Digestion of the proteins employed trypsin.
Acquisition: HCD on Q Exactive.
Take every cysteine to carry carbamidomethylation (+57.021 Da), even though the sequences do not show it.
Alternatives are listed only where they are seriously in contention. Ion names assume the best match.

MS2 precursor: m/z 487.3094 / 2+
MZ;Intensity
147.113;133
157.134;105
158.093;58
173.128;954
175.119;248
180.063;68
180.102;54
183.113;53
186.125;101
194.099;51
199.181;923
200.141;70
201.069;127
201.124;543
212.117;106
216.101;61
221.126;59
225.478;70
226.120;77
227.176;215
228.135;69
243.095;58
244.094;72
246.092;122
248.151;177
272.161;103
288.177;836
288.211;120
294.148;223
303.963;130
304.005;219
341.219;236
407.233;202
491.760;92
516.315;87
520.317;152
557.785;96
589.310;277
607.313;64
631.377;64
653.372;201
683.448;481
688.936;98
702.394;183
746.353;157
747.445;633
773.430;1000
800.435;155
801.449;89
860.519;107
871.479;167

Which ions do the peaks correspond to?
147.113	y1 +K
294.148	y2 +M[+15.9949]
407.233	y3 +L
520.317	y4 +L
747.445	y6 +NL
227.176	b2 +LI
341.219	b3 +N
683.448	y6-CH4SO
199.181	a2

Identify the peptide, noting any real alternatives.
LINLLLM[+15.9949]K
ID confidence: 0.99

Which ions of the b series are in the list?
b2 and b3.